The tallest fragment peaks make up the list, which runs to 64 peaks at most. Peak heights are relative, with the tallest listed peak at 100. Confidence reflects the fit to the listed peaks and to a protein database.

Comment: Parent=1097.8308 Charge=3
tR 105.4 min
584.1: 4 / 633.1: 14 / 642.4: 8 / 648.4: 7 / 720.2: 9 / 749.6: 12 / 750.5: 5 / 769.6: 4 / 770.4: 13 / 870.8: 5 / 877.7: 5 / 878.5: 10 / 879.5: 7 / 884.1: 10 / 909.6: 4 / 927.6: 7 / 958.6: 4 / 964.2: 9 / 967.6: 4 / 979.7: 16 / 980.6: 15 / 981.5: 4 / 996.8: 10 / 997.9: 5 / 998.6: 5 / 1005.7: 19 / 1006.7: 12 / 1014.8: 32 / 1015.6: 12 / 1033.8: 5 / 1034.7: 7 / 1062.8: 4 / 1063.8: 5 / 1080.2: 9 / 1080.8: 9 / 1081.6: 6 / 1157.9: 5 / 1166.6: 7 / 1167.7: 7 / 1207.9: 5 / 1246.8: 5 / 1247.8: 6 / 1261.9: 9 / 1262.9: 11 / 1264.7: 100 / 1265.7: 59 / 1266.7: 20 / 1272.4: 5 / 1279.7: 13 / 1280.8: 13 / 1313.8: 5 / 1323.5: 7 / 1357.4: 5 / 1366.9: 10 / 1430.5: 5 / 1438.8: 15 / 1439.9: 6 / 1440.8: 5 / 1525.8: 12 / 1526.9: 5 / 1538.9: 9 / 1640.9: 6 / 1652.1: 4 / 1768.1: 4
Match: KPADDQDPIDALSGDLDSC(pam)PSTTETSQNTAK
Conf.: very likely, 90%
Calculated mass: 3290.4732 Da; Explained intensity: 72%; Backbone bonds with an ion: 16 of 30; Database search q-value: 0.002
What each peak is:
584.1: 4 b_11++ / 633.1: 14 y_12++ / 642.4: 8 ? / 648.4: 7 y_6 / 720.2: 9 y_13++ / 749.6: 12 y_7 / 750.5: 5 y_7 isotope / 769.6: 4 ? / 770.4: 13 b_7 / 870.8: 5 ? / 877.7: 5 y_16++ / 878.5: 10 y_8 / 879.5: 7 y_8 isotope / 884.1: 10 b_17++ / 909.6: 4 ? / 927.6: 7 b_18++ / 958.6: 4 ? / 964.2: 9 ? / 967.6: 4 ? / 979.7: 16 y_9 / 980.6: 15 ? / 981.5: 4 ? / 996.8: 10 ? / 997.9: 5 ? / 998.6: 5 ? / 1005.7: 19 b_19-H2O++ / 1006.7: 12 ? / 1014.8: 32 b_19++ / 1015.6: 12 ? / 1033.8: 5 ? / 1034.7: 7 ? / 1062.8: 4 ? / 1063.8: 5 ? / 1080.2: 9 ? / 1080.8: 9 y_10 / 1081.6: 6 ? / 1157.9: 5 ? / 1166.6: 7 b_11 / 1167.7: 7 y_11 / 1207.9: 5 b_23++ / 1246.8: 5 y_12-H2O / 1247.8: 6 y_12-NH3 / 1261.9: 9 y_24++ / 1262.9: 11 ? / 1264.7: 100 y_12 / 1265.7: 59 y_12 isotope / 1266.7: 20 ? / 1272.4: 5 b_24++ / 1279.7: 13 b_12 / 1280.8: 13 b_12 isotope / 1313.8: 5 b_25-H2O++ / 1323.5: 7 ? / 1357.4: 5 b_26-H2O++ / 1366.9: 10 b_13 / 1430.5: 5 b_27++ / 1438.8: 15 y_13 / 1439.9: 6 y_13 isotope / 1440.8: 5 ? / 1525.8: 12 y_14 / 1526.9: 5 y_14 isotope / 1538.9: 9 b_15 / 1640.9: 6 y_15 / 1652.1: 4 b_16 / 1768.1: 4 ?

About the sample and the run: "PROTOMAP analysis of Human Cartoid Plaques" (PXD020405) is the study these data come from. Source species: Homo sapiens. The sample: material: carotid atherosclerotic plaque tissue; clinical group: carotid atherosclerosis; method: SDS-PAGE in-gel tryptic digest, label-free LC-MS/MS; fraction: gel band 4. The protease here was trypsin. These are CID spectra. Fragment masses are of low resolution, good to about 0.5 m/z.